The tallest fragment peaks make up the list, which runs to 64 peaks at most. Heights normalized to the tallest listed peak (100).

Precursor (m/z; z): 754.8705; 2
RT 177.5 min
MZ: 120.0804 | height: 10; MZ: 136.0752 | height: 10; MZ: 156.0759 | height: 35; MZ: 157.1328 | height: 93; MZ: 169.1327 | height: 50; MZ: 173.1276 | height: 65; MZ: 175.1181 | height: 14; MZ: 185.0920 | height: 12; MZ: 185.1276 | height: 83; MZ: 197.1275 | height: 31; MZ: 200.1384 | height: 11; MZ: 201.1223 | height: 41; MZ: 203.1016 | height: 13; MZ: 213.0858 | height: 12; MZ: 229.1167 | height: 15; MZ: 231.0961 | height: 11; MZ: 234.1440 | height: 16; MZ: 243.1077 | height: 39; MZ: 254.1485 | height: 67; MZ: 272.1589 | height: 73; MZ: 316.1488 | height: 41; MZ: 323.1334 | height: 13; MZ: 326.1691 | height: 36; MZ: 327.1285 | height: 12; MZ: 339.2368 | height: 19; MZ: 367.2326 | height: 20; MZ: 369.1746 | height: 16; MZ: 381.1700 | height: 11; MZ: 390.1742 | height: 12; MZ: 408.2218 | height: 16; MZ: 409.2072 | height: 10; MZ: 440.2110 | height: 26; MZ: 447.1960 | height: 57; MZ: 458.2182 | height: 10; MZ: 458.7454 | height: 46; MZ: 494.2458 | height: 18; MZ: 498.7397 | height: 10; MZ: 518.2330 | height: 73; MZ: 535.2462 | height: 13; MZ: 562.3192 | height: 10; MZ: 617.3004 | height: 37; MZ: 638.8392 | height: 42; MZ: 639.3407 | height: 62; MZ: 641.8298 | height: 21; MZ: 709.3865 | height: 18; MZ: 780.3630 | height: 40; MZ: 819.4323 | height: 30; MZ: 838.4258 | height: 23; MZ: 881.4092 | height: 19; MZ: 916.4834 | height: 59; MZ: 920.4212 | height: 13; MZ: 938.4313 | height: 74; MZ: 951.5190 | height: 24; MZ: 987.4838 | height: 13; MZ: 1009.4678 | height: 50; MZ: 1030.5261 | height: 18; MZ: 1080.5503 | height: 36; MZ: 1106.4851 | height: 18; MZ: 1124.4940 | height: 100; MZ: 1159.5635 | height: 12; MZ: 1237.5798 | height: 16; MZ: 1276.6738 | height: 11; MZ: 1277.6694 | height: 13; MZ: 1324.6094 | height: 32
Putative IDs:
1) ALSIDAGTYVAGFSH, probability 0.99
Share of listed intensity explained: 58%
Backbone bonds with an ion: 13 of 14
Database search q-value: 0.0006
Interpreted peaks: imm(F) 120.0804, imm(Y) 136.0752, y1 156.0759, a2 157.1328, int(LS-CO) 173.1276, b2 185.1276, int(LS) 201.1223, int(ID) 229.1167, y2 243.1077, b3-H2O 254.1485, b3 272.1589, int(SID) 316.1488, b4-H2O 367.2326, y3 390.1742, y4 447.1960, y5 518.2330, y6 617.3004, y7 780.3630, y8 881.4092, y9-H2O 920.4212, y9 938.4313, y10 1009.4678, y11-H2O 1106.4851, y11 1124.4940, y12 1237.5798, y13 1324.6094

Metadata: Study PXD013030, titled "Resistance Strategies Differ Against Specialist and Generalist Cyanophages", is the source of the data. The sample: organism: Synechococcus; treatment: cyanophage infection. The peptides result from digestion with trypsin. MS instrument: Q Exactive | fragmentation: HCD.